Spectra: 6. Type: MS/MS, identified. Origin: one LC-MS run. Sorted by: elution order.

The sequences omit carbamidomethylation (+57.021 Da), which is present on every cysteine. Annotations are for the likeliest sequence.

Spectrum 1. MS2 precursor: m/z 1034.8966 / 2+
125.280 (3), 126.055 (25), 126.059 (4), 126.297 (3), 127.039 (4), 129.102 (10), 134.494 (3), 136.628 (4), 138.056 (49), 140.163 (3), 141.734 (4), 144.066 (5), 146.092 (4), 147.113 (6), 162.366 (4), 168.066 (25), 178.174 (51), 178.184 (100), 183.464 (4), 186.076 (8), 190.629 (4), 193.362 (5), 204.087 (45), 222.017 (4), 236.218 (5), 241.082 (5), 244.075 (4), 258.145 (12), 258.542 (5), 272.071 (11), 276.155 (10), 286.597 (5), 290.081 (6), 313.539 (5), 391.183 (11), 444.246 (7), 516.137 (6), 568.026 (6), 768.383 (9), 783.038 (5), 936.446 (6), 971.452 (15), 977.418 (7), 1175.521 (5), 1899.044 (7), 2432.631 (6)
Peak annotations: 129.102 y1-H2O; 147.113 y1; 258.145 y2-H2O; 272.071 b2-H2O; 276.155 y2; 290.081 b2; 391.183 y3; 516.137 b4-H2O
Top candidate: ECEDADDKEEDNDIDEK - high

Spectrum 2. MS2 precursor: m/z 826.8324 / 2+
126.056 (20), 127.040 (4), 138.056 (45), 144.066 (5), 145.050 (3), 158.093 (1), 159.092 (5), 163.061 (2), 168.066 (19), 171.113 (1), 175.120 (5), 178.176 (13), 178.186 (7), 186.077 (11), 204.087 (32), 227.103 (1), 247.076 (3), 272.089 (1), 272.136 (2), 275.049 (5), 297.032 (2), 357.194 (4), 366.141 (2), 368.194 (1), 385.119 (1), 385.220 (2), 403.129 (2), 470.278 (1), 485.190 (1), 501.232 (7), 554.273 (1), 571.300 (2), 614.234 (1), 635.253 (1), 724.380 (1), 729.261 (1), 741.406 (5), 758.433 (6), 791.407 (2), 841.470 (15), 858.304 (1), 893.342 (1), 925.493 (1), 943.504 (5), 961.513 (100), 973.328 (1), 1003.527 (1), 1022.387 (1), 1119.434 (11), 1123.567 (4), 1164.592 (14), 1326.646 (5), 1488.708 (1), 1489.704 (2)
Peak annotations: 247.076 b2; 403.129 b4-H2O; 635.253 y5; 893.342 y7; 1022.387 y8; 1119.434 y9
Top candidate: MDSSLPEEEEDEDK - high

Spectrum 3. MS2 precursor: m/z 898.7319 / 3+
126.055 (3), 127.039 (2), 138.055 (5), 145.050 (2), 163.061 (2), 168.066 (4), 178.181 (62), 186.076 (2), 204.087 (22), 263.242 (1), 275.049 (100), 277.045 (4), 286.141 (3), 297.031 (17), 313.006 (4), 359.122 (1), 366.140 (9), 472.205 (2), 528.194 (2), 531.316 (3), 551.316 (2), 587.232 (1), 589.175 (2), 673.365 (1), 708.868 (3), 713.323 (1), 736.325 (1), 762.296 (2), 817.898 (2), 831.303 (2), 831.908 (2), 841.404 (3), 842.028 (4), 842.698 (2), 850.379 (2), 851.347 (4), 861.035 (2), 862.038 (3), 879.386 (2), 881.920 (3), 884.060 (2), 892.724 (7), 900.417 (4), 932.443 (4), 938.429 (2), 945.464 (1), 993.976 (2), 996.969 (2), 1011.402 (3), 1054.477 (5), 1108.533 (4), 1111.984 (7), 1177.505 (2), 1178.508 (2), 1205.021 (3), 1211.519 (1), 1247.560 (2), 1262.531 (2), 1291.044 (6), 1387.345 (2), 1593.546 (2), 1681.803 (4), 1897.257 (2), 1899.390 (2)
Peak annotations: 286.141 b3; 472.205 b5; 531.316 y5; 551.316 y10²⁺; 587.232 b6; 831.303 b8; 842.028 y23³⁺; 861.035 y24³⁺; 881.920 y16²⁺; 892.724 precursor-H2O³⁺; 932.443 y17²⁺; 996.969 y18²⁺; 1054.477 y19²⁺; 1111.984 y20²⁺; 1205.021 y22²⁺; 1262.531 y23²⁺; 1291.044 y24²⁺; 1593.546 b15
Top candidate: IGDGEDDETEECAGDVNQTKPSLSK - high

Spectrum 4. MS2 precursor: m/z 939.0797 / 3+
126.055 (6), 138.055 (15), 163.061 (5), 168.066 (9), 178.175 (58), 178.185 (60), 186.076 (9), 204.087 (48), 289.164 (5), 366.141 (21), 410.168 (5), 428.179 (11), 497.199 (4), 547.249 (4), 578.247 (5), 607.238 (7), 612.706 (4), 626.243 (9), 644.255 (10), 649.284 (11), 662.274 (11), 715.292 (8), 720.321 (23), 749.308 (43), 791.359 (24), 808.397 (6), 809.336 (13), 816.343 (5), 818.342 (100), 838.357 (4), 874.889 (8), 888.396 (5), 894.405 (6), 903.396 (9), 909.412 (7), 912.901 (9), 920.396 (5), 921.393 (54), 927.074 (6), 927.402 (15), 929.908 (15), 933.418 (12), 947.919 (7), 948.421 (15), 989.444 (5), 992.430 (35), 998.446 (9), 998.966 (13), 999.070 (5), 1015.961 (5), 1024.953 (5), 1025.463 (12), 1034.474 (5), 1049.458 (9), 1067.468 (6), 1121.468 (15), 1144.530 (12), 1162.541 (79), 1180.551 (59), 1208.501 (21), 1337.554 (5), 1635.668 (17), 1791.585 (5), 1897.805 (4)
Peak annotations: 289.164 y2; 428.179 int PGGSE; 547.249 y4; 662.274 y5; 749.308 y6; 809.336 y16-H2O²⁺; 818.342 y16²⁺; 874.889 y17²⁺; 921.393 y8; 947.919 b19²⁺; 989.444 b20-H2O²⁺; 992.430 y9; 998.446 b20²⁺; 1024.953 b21-H2O²⁺; 1025.463 b21-H2O²⁺ 13C; 1049.458 b10-H2O; 1067.468 b10; 1121.468 y10; 1162.541 b11-H2O; 1180.551 b11; 1208.501 y11; 1337.554 y12; 1635.668 y16
Top candidate: EPASSIHDETLPGGSESEATASDEENR - high

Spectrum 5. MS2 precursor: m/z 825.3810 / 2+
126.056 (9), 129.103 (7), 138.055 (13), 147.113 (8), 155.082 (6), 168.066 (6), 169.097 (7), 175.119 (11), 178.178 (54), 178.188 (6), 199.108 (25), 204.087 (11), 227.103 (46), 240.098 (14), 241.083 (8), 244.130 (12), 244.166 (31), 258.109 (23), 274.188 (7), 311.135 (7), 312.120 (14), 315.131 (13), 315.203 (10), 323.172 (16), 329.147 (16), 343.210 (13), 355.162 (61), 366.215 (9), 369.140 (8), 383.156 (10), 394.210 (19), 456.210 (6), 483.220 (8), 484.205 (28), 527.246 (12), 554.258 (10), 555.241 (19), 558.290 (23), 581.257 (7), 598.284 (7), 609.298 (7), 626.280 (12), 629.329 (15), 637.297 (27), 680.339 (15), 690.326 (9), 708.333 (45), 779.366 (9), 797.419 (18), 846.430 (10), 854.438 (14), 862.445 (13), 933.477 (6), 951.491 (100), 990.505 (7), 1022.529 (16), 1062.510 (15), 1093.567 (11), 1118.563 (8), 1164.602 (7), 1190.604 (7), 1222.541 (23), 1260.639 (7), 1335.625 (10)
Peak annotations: 175.119 y1; 274.188 y2; 315.131 b3; 846.430 y7; 1062.510 y9; 1222.541 y10; 1335.625 y11
Top candidate: GEQLCSETEENVVR - high

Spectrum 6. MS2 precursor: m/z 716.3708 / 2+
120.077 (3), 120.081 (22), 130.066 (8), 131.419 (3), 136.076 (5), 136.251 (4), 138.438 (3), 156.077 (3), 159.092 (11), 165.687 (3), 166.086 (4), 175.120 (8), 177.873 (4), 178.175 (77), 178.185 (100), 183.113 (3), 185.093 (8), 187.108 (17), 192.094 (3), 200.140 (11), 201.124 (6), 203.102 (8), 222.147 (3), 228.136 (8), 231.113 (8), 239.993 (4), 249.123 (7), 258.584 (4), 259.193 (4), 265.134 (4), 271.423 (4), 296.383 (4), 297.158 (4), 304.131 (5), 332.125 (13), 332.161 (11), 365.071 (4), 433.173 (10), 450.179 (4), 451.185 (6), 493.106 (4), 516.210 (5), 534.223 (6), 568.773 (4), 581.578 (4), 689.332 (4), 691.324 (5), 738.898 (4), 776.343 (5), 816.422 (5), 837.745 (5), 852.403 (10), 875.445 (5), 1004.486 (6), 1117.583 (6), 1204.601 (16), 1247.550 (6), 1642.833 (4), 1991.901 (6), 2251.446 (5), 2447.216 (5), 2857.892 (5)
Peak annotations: 175.120 y1; 200.140 a2; 228.136 b2; 297.158 b3-H2O; 450.179 y3; 691.324 y5; 875.445 y7; 1004.486 y8; 1117.583 y9; 1204.601 y10
Top candidate: NLSLEAIQLCDR - high

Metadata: Proteins reduced (DTT), alkylated (iodoacetamide), trypsin digested twice, desalted on C18/HLB; intact glycopeptides enriched by Oasis MAX and/or ZIC-HILIC in different orders; some treated with exoglycosidases; LC-MS/MS on Orbitrap Fusion Lumos with stepped collision energy. Conditions of this sample: organism: Mus musculus; material: brain; treatment: fucosidase. The peptides come from proteins digested with trypsin. Measured on Orbitrap Fusion Lumos (HCD).